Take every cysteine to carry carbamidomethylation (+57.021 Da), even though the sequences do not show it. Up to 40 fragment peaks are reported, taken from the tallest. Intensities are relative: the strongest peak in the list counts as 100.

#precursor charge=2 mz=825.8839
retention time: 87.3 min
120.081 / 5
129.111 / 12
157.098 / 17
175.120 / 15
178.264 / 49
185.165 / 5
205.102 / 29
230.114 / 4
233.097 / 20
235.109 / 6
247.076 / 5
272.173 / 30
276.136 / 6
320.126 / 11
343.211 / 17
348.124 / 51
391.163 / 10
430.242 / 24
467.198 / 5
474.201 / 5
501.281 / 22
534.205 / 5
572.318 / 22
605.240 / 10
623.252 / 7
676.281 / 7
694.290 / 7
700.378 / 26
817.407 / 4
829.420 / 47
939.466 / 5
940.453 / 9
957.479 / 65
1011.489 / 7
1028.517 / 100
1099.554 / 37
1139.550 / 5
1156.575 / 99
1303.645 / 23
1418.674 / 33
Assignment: TMDFGAAQEQAASAPR
P(correct): 99%
Elemental formula: C68H107N21O25S | Calculated monoisotopic mass: 1649.7468 Da | Precursor mass error: +3.9 ppm | Bond coverage: 14 of 15 | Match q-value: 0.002 | Protein match: Monophenol monooxygenase protein (RHE_PD00076, Q8KIL0) | Taxon: Rhizobium etli | Order not shown by the fragments: T1-M2
Matched peaks: 120.081 [imm(F)], 175.120 [y1], 205.102 [a2], 230.114 [int(AAS)], 233.097 [b2], 247.076 [int(MD)], 272.173 [y2], 276.136 [int(FGA)], 320.126 [a3], 343.211 [y3], 348.124 [b3], 391.163 [int(DFGA)], 430.242 [y4], 501.281 [y5], 534.205 [b5-H2O], 572.318 [y6], 605.240 [b6-H2O], 623.252 [b6], 676.281 [b7-H2O], 694.290 [b7], 700.378 [y7], 829.420 [y8], 939.466 [y9-H2O], 940.453 [y9-NH3], 957.479 [y9], 1011.489 [y10-NH3], 1028.517 [y10], 1099.554 [y11], 1139.550 [y12-NH3], 1156.575 [y12], 1303.645 [y13], 1418.674 [y14]

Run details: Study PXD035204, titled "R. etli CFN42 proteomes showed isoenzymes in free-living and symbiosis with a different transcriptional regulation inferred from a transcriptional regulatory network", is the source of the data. The specimen is from Rhizobium etli CFN 42. Experimental condition: strain: CFN42; material: bacteroids from root nodules; setting: symbiosis with Phaseolus vulgaris; time: 18 days post-inoculation. Digestion protease: trypsin. Instrument: LTQ, HCD.